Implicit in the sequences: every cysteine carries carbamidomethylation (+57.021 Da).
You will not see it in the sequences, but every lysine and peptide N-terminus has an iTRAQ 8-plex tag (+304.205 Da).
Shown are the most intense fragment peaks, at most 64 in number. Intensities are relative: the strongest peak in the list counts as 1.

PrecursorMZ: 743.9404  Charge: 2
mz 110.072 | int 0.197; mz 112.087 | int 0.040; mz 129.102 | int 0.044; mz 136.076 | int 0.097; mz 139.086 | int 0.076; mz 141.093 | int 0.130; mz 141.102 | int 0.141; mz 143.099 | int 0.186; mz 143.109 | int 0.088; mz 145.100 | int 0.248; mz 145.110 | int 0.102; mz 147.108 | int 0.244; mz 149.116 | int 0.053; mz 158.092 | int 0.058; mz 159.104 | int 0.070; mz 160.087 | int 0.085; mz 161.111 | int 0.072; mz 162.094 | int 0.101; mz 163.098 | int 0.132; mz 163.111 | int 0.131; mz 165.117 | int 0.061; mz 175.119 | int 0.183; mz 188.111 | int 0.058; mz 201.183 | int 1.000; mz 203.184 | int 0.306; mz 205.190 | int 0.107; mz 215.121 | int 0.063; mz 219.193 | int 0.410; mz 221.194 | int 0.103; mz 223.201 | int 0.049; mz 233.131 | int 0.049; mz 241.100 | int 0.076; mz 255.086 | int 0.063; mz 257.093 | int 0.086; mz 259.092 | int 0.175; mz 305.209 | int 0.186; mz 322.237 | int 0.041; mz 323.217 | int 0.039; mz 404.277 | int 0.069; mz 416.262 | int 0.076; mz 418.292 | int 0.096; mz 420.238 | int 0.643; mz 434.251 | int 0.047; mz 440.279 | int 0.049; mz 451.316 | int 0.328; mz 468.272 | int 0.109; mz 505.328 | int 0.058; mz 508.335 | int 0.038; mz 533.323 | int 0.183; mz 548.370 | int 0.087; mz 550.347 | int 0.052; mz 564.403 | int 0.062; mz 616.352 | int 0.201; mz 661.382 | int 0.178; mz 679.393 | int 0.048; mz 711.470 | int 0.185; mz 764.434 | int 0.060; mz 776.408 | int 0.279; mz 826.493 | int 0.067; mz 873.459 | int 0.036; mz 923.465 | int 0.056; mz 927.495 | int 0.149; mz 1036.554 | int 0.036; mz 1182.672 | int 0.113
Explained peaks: {"y1 +K": 451.316, "y2 +L": 564.403, "y3 +F": 711.470, "y4 +N(deam)": 826.493, "b1 +D": 420.238, "b2 +L": 533.323, "b3 +Q": 661.382, "b4 +N(deam)": 776.408, "b5 +F": 923.465, "b6 +L": 1036.554, "a2": 505.328, "intact tag": 305.209}
Suggested sequence: DLQN(deam)FLK, 98%
Mass error: +0.7 ppm
Share of listed intensity explained: 26%
Cleavages seen: 6 of 6
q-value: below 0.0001
Protein match: Protein S100-A9 (S100A9, P06702)
Species: Homo sapiens
Residues whose order the peaks leave open: none

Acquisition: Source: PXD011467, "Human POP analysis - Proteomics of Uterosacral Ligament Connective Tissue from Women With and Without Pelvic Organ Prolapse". Species of origin: Homo sapiens. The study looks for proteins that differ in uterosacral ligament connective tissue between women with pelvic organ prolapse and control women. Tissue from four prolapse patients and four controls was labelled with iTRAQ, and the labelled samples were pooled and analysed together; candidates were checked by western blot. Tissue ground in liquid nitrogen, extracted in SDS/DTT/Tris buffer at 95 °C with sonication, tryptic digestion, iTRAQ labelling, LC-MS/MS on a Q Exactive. Conditions of this sample: material: uterosacral ligament connective tissue. The digesting enzyme was trypsin. Which instrument? Q Exactive.